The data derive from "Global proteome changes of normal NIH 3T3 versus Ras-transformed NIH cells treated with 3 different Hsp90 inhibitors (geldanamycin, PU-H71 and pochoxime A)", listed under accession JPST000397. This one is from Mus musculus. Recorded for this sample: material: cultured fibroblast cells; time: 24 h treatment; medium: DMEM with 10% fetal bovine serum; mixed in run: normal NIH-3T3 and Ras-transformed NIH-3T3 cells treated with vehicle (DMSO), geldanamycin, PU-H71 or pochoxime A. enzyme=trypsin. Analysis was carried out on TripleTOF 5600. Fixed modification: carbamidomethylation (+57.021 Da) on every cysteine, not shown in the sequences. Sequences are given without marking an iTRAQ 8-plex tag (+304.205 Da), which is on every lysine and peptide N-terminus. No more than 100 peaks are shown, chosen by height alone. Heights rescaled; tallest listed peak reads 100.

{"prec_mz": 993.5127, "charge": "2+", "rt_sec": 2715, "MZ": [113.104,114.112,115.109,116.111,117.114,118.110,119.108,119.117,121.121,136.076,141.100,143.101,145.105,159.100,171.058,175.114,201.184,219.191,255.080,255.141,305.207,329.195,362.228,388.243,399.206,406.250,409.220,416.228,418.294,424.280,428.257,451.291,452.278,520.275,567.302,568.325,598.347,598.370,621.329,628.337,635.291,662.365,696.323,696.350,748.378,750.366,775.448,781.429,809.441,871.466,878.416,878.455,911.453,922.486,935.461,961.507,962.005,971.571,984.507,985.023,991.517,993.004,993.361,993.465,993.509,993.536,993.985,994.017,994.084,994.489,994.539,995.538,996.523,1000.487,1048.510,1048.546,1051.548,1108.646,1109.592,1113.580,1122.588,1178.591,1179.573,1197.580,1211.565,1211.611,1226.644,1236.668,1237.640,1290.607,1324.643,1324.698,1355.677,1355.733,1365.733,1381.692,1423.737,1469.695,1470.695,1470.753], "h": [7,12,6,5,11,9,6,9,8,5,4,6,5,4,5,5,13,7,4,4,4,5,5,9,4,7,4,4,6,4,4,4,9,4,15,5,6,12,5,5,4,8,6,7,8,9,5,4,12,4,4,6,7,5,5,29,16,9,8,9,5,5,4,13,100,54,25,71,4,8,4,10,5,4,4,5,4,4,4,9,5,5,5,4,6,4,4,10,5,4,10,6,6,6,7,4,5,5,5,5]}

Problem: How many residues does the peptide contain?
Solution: The peptide has 15 residues.

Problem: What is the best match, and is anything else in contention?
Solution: FDEILEASDGIM(ox)VAR
Estimated probability: 0.99

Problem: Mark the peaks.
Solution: reporter at 113.104, reporter at 114.112, reporter at 115.109, reporter at 116.111, reporter at 117.114, reporter at 118.110, reporter at 119.108, reporter at 119.117, reporter at 121.121, y1 at 175.114, a1 at 424.280, y4-CH4SO at 428.257, b1 at 452.278, b2 at 567.302, y6 at 662.365, b3 at 696.350, a4 at 781.429, b4 at 809.441, y9 at 935.461, precursor-CH4SO++ at 961.507, precursor-CH4SO++ isotope at 962.005, precursor-H2O++ at 984.507, precursor++ at 993.509, precursor++ isotope at 994.017, b6 at 1051.548, y11-CH4SO at 1113.580, b7 at 1122.588, b9 at 1324.643, b10 at 1381.692

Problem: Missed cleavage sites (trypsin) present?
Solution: No, none.

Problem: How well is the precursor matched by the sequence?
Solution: Taking 993.5114 as the calculated m/z, the error equals +1.3 ppm.

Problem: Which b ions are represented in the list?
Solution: b1, b2, b3, b4, b6, b7, b9 and b10.

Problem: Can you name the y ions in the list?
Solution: y1, y6 and y9.